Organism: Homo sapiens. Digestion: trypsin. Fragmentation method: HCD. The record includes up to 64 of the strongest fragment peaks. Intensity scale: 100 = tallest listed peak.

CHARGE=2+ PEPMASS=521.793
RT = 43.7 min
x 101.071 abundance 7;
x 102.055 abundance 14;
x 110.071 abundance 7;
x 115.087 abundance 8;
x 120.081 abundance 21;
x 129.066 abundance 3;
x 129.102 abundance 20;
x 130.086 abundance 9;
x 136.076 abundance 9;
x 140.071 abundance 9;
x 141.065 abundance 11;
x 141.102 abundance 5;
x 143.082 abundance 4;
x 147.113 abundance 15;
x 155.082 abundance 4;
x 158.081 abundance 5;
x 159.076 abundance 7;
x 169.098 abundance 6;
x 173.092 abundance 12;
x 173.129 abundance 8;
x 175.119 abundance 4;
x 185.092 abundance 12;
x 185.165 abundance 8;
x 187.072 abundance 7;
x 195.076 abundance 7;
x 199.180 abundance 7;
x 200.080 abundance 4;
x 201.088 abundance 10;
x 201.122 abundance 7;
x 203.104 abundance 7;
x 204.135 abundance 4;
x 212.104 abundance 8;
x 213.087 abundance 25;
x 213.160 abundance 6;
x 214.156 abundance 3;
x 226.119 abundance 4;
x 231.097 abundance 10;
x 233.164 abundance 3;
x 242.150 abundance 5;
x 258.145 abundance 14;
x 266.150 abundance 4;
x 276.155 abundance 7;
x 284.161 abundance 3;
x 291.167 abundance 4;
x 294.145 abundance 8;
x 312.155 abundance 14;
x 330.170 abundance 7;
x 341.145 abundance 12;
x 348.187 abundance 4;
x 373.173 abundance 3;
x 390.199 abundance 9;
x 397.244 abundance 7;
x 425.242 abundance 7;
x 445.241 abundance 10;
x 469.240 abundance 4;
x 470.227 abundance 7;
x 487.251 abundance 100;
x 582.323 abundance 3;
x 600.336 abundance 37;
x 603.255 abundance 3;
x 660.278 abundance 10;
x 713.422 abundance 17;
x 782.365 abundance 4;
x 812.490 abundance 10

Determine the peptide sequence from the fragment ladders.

With m/z 521.793 and charge 2+, the precursor has a neutral mass of 1041.571 Da.

Beginning at water plus a proton (19.018), read the y ions from the C-terminus:
y1 147.113: +128.095 = K
y2 276.155: +129.042 = E
y3 390.199: +114.044 = N
y4 487.251: +97.052 = P
y5 600.336: +113.085 = L/I
y6 713.422: +113.086 = L/I
y7 812.490: +99.068 = V
Beyond the last y ion, up to the whole peptide (MH+): 230.09 = maybe E + T; order not shown

b series | from N-terminus | start H+ (1.007):
b2 231.097: +230.090 = maybe E + T, or M + V; order not shown
b3 330.170: +99.073 = V

That gives (230.090 Da)VLLPNEK; these steps do not settle the rest. Mass does not tell L from I, so L stands for either.

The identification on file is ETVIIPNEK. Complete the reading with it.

Gap 230.090 -> ET (230.090)
Total: 1041.571 Da calculated, 1041.571 Da from the precursor.

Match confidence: 99%
Peak assignments: a1 (102.055); y1-H2O (129.102); y1-NH3 (130.086); y1 (147.113); internal-TV-CO (173.129); internal-VI-CO (185.165); internal-TV (201.122); a2 (203.104); internal-PN (212.104); b2-H2O (213.087); internal-VI (213.160); b2 (231.097); y2-H2O (258.145); y2 (276.155); b3-H2O (312.155); b3 (330.170); internal-PNE (341.145); y3-NH3 (373.173); y3 (390.199); b4-H2O (425.242); y4-H2O (469.240); y4-NH3 (470.227); y4 (487.251); y5-H2O (582.323); y5 (600.336); y6 (713.422); y7 (812.490)